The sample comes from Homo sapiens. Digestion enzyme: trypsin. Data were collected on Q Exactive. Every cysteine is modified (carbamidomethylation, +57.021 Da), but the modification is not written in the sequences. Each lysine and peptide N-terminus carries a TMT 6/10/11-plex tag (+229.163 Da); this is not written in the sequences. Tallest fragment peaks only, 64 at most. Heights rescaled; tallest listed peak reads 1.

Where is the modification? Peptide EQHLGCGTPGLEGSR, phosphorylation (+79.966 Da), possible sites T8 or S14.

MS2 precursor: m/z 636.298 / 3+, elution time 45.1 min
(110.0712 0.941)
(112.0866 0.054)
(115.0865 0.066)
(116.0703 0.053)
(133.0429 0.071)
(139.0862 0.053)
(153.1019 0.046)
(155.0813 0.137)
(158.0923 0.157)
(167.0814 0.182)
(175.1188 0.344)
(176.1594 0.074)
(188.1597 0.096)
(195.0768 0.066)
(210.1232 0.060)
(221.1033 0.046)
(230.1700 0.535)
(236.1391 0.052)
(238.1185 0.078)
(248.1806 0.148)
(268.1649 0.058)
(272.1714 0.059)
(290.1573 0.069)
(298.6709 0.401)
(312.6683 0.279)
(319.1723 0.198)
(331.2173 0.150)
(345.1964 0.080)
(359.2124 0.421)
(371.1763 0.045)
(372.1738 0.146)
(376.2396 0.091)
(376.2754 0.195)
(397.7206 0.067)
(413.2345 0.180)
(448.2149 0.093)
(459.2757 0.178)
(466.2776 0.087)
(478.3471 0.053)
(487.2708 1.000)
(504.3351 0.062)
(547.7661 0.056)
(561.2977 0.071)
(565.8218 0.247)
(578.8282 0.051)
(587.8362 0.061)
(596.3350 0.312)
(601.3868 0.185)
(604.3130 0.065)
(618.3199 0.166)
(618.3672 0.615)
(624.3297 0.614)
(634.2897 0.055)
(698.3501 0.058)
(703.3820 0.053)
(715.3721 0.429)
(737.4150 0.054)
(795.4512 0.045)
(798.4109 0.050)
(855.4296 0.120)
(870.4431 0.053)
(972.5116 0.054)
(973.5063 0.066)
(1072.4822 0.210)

The assignment to T8 agrees with y3 at 319.1723, y6 at 618.3199 and y7 at 715.3721, while the assignment to S14 does not. Answer: T8 (EQHLGCGT(ph)PGLEGSR).

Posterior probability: 90%
Matched peaks:
y1: 175.1188
y3: 319.1723
y4: 448.2149
y5: 561.2977
y6: 618.3199
y7: 715.3721
b1: 359.2124
b2: 487.2708
b3: 624.3297
b3 2+: 312.6683
b4: 737.4150
b5 2+: 397.7206
y1-NH3: 158.0923
y7-NH3: 698.3501
y8-H3PO4: 798.4109
y9-H3PO4: 855.4296
y11-H3PO4: 1072.4822
b8-H3PO4 2+: 547.7661
a1: 331.2173
a2: 459.2757
a3: 596.3350
int PG: 155.0813
int PGL: 268.1649
immonium H: 110.0712
immonium R-NH3: 112.0866
immonium C(cam): 133.0429
cleaved tag: 230.1700